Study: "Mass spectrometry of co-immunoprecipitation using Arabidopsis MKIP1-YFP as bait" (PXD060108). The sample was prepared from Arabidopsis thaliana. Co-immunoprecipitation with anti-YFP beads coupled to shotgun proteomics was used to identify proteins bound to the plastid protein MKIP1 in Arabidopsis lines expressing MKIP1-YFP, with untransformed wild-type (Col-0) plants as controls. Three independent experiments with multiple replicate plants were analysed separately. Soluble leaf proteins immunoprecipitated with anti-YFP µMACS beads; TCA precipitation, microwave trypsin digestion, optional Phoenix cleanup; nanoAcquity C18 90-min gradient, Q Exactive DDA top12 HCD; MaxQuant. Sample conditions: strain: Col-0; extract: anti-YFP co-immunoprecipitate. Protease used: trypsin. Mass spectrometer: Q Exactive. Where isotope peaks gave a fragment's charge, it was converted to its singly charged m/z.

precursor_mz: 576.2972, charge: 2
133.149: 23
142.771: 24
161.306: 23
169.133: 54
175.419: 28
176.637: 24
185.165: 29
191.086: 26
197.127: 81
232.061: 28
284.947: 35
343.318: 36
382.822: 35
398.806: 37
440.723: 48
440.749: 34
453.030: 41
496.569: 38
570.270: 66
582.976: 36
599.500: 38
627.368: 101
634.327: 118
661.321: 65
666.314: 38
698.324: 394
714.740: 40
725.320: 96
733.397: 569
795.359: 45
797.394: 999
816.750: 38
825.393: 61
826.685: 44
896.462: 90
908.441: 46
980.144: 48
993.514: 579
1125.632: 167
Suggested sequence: ASPVVQFM[+15.9949]TR
Probability: 99%
Elemental formula: C50H82N14O15S | Monoisotopic mass: 1150.5805 Da | Error: -0.5 ppm | Matched intensity: 68% | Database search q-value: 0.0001 | Observed mass: 1150.580 Da | Residues the ladder does not order: A1-S2, F7-R10
Peak identities: 169.133 PV-CO internal; 197.127 PV internal; 570.270 y4; 634.327 y5-CH4SO; 698.324 y5; 733.397 y6-CH4SO; 797.394 y6; 896.462 y7; 993.514 y8